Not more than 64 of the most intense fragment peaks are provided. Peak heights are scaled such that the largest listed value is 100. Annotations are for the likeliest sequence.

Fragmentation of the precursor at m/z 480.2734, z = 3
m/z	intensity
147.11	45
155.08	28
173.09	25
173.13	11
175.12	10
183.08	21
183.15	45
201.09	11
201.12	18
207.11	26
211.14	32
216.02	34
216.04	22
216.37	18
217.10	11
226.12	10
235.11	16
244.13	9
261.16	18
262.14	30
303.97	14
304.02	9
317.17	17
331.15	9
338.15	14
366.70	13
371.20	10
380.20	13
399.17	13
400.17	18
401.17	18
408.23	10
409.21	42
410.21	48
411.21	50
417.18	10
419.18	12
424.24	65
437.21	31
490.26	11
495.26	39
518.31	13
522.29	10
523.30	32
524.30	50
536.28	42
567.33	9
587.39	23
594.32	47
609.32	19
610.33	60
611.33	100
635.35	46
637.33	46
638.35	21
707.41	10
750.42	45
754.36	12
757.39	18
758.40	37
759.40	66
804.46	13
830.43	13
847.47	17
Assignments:
y1 147.11
y2 261.16
y3 408.23
y4 495.26
y5 594.32
y6 707.41
y7 804.46
b2 201.09
b3 338.15
b4 437.21
b5 536.28
b6 635.35
b7^2 366.70
y2-NH3 244.13
b2-H2O 183.08
a2 173.09
Rank 1: AEHVVVPIVSFNK
Confidence: firm, 99%
PTMs: none; Precursor mass error: +0.3 ppm; Matched intensity: 24%; From protein: MORC family CW-type zinc finger 3 (MORC3, A0ABI0NXW8); Order not fixed by the main ion series: A1-E2

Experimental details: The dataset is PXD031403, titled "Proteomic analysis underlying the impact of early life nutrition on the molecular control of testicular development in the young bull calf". The sample comes from Bos taurus. Conditions of this sample: material: testes parenchyma. Digestion protease: trypsin. Spectra were recorded on Q Exactive using HCD fragmentation.